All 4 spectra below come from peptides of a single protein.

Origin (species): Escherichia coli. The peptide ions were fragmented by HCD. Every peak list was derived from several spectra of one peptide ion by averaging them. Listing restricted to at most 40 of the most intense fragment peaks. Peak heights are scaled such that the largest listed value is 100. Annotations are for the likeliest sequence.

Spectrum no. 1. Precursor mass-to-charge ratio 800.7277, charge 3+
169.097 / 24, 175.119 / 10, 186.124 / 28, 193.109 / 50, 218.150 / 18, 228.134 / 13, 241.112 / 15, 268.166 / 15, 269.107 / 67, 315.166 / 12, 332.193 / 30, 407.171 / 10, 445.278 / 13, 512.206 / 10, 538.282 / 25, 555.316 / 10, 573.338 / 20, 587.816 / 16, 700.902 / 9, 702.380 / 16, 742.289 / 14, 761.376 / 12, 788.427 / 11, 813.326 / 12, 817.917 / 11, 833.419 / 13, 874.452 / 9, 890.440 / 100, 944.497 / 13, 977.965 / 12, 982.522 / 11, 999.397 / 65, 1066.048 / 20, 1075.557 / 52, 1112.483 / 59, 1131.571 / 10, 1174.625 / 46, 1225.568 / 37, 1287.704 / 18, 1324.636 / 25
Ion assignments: y9 (890.440), b2 (269.107), b9 (999.397), b10 (1112.483), b11 (1225.568), y3 (332.193), b12 (1324.636), y6 (573.338), y2 (218.150), y7 (702.380), a2 (241.112), y8 (833.419), int. IN (228.134), y4 (445.278), y3-17 (315.166), b4 (512.206), b7^2 (407.171)
Plausible peptides:
1. HMGWTEAADLIVK(cm)GMEGAINAK [99%]

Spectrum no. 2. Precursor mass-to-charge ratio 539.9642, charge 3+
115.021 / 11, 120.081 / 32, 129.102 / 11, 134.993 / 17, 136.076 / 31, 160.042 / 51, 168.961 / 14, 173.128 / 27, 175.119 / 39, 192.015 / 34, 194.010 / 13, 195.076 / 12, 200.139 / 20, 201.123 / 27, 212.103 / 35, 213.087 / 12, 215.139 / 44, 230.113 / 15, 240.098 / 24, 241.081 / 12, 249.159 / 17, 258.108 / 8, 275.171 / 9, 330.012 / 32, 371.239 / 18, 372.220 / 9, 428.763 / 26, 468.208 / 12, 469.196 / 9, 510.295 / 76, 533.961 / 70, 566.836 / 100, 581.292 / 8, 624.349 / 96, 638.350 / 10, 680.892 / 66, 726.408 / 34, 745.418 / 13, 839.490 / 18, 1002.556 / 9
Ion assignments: y9^2 (566.836), y8^2 (510.295), precursor-18^3 (533.961), y11^2 (680.892), y1 (175.119), y6-17 (726.408), Imm-Y (136.076), y7^2 (428.763), b2-18 (240.098), y7-17 (839.490), y3 (371.239), a2 (230.113), y12^2 (745.418), b4-18 (468.208), b2-17 (241.081), y8-17 (1002.556), y6^2 (372.220), b4-17 (469.196), b5-18 (581.292), b2 (258.108)
Plausible peptides:
1. QELDLYICLRPVR [99%]

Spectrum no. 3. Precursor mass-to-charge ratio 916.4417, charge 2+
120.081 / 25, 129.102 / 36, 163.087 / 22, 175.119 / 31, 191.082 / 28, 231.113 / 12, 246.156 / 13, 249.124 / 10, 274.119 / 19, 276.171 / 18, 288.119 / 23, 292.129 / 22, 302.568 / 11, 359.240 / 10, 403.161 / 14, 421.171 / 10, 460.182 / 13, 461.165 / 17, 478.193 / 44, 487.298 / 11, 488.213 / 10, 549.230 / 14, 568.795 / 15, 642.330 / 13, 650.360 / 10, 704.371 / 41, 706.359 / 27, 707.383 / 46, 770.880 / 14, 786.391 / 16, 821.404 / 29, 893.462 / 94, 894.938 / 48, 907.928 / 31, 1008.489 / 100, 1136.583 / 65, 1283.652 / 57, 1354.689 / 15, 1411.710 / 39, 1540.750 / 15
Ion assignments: y8 (1008.489), y7 (893.462), y9 (1136.583), y10 (1283.652), y6 (707.383), b4 (478.193), y12 (1411.710), y1 (175.119), precursor-17^2 (907.928), y14^2 (821.404), b1 (191.082), y12^2 (706.359), Imm-F (120.081), int. TEG (288.119), b2 (292.129), a1 (163.087), b2-18 (274.119), int. FK (276.171), y13 (1540.750), y11 (1354.689), y9^2 (568.795), b5 (549.230), b3-18 (403.161), y13^2 (770.880), b4-18 (460.182), y2 (246.156), y10^2 (642.330), y4 (487.298), b3 (421.171), y3 (359.240), y5 (650.360)
Plausible peptides:
1. (carb)-FTEGAFKDWGYQLAR [99%]

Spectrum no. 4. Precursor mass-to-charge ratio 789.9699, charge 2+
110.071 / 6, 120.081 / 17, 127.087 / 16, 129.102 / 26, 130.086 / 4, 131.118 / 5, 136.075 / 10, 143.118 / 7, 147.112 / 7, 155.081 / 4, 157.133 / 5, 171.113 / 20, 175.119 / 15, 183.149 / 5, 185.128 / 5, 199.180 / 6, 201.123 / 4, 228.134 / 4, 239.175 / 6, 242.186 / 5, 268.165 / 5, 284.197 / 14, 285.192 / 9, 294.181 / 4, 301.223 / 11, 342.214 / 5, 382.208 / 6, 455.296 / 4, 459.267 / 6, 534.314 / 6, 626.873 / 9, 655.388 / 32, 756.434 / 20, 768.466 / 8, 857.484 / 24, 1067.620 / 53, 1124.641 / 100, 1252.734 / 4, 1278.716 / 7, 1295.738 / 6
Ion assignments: y12 (1124.641), y11 (1067.620), y7 (655.388), y9 (857.484), y8 (756.434), b2 (171.113), int. GP-28 (127.087), y1 (175.119), b3 (284.197), int. IK(carb) (285.192), a2 (143.118), y13-17 (1278.716), y11^2 (534.314), y5 (459.267), y13 (1295.738), int. GPL (268.165), int. AI (185.128), int. AI-28 (157.133), int. IK(carb)G (342.214), int. GP (155.081), b4 (455.296), int. GGI (228.134)
Plausible peptides:
1. VAIK(carb)GPLTTPVGGGIR [98%]

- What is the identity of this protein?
  Isocitrate dehydrogenase [NADP] (icd, P08200).

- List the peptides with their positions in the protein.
  VAIKGPLTTPVGGGIR (97-112), QELDLYICLRPVR (120-132), FTEGAFKDWGYQLAR (236-250), HMGWTEAADLIVKGMEGAINAK (366-387).

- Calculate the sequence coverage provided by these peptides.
  Coverage: 66 of 416 residues, 16%.